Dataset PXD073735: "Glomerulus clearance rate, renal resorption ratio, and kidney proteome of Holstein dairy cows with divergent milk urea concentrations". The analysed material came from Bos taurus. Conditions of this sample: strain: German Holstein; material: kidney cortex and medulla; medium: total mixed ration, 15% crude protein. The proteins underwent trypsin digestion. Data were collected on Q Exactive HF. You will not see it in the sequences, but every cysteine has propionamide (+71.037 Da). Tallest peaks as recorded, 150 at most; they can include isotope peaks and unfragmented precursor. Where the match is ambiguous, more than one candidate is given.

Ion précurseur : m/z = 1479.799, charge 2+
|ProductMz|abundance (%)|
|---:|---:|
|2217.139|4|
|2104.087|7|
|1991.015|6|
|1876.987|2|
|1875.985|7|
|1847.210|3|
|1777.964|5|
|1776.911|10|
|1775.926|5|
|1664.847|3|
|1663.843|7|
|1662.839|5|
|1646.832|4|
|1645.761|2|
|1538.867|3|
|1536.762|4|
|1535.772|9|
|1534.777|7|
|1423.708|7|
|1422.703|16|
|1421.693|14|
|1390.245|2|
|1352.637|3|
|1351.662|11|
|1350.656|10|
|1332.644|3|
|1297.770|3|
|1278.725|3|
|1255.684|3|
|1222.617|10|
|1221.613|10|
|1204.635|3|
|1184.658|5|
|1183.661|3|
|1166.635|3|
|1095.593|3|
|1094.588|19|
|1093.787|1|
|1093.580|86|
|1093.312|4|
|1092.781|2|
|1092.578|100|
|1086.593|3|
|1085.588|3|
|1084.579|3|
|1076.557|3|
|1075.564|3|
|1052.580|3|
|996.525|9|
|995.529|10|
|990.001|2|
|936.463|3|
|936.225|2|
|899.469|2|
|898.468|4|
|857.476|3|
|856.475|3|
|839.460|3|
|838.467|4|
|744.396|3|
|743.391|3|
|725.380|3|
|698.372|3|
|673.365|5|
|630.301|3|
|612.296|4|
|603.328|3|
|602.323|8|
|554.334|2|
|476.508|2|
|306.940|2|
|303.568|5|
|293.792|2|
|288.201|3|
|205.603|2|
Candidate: LLGSDGSLLLDVLQLAEEPPPQAGQELR
Confidence in the match: 0.99
Mods: none | Chemical formula: C130H216N34O44 | Bonds covered: 16 of 27 | Protein: Nicotinate phosphoribosyltransferase (NAPRT, A5PK51) | Observed mass: 2957.583 Da | Order not shown by the fragments: L1-S7, L10-D11, P21-Q22, G24-E26, L27-R28
What each peak is: y2+ at 288.20, y5+ at 602.32, y6+ at 673.37, y8+ at 898.47, y9+ at 995.53, y10+ at 1092.58, y11+ at 1221.61, y12+ at 1350.66, y13+ at 1421.69, y14+ at 1534.78, y15+ at 1662.84, y16+ at 1775.93, b7+ at 630.30, b8+ at 743.39, b9+ at 856.48, b11+ at 1084.58, b12+ at 1183.66, y10-NH3+ at 1075.56, y12-H2O+ at 1332.64, b7-H2O+ at 612.30, b8-H2O+ at 725.38, b9-H2O+ at 838.47, b13-H2O+ at 1278.73, y5+ isotope at 603.33, b8+ isotope at 744.40, b9+ isotope at 857.48, y8+ isotope at 899.47, y9+ isotope at 996.53, b11+ isotope at 1085.59, b11+ 2nd isotope at 1086.59, y10+ isotope at 1093.58, y10+ 2nd isotope at 1094.59, y10+ 3rd isotope at 1095.59, y11+ isotope at 1222.62, y12+ isotope at 1351.66, y13+ isotope at 1422.70, y13+ 2nd isotope at 1423.71, y14+ isotope at 1535.77, y14+ 2nd isotope at 1536.76, y15+ isotope at 1663.84, y15+ 2nd isotope at 1664.85